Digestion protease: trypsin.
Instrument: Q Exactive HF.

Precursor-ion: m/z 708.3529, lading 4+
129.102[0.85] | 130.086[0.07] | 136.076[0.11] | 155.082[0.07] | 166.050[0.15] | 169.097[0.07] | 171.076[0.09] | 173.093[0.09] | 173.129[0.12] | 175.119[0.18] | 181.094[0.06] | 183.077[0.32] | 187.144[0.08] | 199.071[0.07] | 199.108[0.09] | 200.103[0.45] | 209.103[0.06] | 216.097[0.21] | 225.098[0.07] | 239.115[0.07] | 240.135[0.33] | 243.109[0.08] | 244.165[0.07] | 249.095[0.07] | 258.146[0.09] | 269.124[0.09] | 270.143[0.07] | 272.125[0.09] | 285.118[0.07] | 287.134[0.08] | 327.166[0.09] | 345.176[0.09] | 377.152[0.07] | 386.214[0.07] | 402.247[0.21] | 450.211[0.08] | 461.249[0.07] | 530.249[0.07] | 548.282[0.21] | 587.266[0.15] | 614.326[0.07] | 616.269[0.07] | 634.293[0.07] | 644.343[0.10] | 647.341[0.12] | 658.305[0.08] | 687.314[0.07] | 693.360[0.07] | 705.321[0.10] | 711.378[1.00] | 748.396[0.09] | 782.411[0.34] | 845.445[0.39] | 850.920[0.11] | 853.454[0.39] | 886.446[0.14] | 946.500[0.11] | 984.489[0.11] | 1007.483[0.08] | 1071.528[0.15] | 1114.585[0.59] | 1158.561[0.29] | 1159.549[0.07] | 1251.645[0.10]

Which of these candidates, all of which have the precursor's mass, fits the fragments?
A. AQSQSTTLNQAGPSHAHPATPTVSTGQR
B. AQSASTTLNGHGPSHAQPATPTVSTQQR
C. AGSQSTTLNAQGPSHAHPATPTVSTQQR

Which one? A, AQSQSTTLNQAGPSHAHPATPTVSTGQR. b and y ions matched in the spectrum: 14 for A, 3 for B and 3 for C.

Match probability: 0.99
Fragment annotation:
y_1	175.119
b_2-NH3	183.077
b_2	200.103
b_3-H2O	269.124
int(PAT)	270.143
b_3	287.134
int(VSTG)	345.176
y_4	461.249
int(PSHAH)	530.249
y_5	548.282
y_6	647.341
y_7	748.396
y_8	845.445
y_17²⁺	850.920
y_18²⁺	886.446
y_9	946.500
b_20-H2O²⁺	984.489
y_20²⁺	1007.483
y_11	1114.585
y_12	1251.645